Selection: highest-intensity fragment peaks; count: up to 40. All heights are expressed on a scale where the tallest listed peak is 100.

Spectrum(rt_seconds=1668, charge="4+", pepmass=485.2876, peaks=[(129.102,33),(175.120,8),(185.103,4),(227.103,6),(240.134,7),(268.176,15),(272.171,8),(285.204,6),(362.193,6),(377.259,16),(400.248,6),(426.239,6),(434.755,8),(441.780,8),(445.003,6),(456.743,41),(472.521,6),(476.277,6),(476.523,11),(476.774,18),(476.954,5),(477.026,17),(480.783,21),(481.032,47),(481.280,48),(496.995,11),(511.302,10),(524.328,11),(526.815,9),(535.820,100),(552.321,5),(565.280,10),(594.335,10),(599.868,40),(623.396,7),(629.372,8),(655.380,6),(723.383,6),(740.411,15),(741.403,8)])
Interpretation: KRPETQKTSEIVLRPR (0.99)
Theoretical neutral mass: 1937.1170 Da; Backbone bonds with an ion: 8 of 15; Protein: DNA damage-binding protein 2 (DDB2, Q92466); Position in protein: 5-20; Organism: Homo sapiens; Observed mass: 1937.121 Da
Assigned peaks:
  175.120 y(1)
  227.103 int PE
  268.176 b(2)-NH3
  272.171 y(2)
  285.204 b(2)
  362.193 b(6)-NH3++
  377.259 y(6)++
  400.248 y(10)+++
  426.239 b(7)-NH3++
  434.755 b(7)++
  441.780 y(7)++
  476.277 b(8)-H2O++
  480.783 prec-H2O++++
  481.032 prec-NH3++++
  481.280 prec-NH3++++ isotope
  511.302 b(4)
  524.328 y(4)-NH3
  526.815 y(9)-H2O++
  535.820 y(9)++
  594.335 b(5)-H2O
  599.868 y(10)++
  623.396 y(5)-NH3
  655.380 y(11)-NH3++
  723.383 b(6)-NH3
  740.411 b(6)

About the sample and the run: Sample species: Homo sapiens. The peptides result from digestion with trypsin. Peptides were fragmented with HCD.